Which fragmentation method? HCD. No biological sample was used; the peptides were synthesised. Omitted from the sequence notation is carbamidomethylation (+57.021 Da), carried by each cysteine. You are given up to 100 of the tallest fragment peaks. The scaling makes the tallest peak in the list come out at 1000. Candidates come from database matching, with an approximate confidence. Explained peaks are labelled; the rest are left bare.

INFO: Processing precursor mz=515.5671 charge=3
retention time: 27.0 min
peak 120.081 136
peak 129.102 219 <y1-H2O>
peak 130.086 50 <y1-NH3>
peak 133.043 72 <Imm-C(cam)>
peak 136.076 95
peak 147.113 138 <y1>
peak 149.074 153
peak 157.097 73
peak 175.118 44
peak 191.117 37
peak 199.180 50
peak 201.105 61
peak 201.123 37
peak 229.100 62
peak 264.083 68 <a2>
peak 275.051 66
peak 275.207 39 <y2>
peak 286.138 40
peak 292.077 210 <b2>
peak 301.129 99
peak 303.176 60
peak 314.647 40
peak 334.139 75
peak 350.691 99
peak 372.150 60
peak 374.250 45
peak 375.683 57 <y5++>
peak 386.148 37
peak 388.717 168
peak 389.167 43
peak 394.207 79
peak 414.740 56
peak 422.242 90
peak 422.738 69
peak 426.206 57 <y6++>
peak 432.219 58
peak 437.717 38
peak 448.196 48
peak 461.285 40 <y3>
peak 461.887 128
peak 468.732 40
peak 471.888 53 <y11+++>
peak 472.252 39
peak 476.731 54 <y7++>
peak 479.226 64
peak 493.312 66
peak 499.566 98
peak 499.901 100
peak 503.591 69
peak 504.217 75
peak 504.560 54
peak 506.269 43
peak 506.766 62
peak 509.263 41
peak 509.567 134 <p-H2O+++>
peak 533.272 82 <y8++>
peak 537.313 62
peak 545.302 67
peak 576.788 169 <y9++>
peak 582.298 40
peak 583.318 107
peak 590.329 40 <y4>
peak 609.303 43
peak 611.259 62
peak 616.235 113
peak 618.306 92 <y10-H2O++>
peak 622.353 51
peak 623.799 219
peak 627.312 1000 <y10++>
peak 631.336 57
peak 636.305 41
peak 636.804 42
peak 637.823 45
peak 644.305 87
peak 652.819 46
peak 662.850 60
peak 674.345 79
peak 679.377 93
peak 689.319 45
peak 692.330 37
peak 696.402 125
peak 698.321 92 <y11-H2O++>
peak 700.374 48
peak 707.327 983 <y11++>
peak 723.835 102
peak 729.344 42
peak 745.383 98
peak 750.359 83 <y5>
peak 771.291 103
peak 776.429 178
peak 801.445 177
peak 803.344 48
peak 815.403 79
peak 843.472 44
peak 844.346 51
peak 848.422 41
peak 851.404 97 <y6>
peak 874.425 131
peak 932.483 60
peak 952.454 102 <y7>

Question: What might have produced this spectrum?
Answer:
1) MCTSLTTCEWKK | firm, 99%
Probable second peptide in the scan: YHFYCPGEAKFK (3+, m/z 516.24): 301.129 is b2, 448.196 is b3, 493.312 is y4, 611.259 is b4, 622.353 is y5, 679.377 is y6, 771.291 is b5, 776.429 is y7